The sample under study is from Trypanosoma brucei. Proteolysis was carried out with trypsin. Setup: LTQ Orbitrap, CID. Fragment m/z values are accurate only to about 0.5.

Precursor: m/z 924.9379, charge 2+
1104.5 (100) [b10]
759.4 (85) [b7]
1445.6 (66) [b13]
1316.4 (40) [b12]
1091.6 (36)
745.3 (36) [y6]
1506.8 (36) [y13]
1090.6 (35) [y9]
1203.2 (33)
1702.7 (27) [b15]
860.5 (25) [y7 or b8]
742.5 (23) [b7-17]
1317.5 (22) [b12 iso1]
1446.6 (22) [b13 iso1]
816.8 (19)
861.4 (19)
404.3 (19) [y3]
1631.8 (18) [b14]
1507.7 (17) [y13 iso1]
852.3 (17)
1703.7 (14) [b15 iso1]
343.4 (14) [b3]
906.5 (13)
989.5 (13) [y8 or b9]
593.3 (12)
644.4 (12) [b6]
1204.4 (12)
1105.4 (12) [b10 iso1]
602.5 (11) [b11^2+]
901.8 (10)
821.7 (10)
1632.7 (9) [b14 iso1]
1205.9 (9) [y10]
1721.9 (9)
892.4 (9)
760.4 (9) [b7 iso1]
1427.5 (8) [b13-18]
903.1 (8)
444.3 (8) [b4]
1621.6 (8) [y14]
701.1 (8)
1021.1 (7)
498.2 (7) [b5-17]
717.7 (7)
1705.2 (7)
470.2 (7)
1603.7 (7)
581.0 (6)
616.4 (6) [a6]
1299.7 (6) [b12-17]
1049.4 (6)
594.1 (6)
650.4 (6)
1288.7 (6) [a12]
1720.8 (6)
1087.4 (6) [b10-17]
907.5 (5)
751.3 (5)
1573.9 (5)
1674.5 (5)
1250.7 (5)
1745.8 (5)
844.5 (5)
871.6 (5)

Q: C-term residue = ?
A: Lysine, symbol K.

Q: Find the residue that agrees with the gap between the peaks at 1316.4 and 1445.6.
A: Gap 129.2: glutamate (E), residue mass 129.0.

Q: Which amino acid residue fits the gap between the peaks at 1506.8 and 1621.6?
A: gap=114.8; residue=aspartate (D); residue mass=115.0

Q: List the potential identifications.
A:
* RADTAEDTEDVIEWAK (99%)

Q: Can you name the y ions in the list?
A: y3, y6, y9, y10, y13 and y14.

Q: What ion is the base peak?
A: The peak at m/z 1104.5 is the ion b10, which here means the first 10 residues (RADTAEDTED), charge 1+.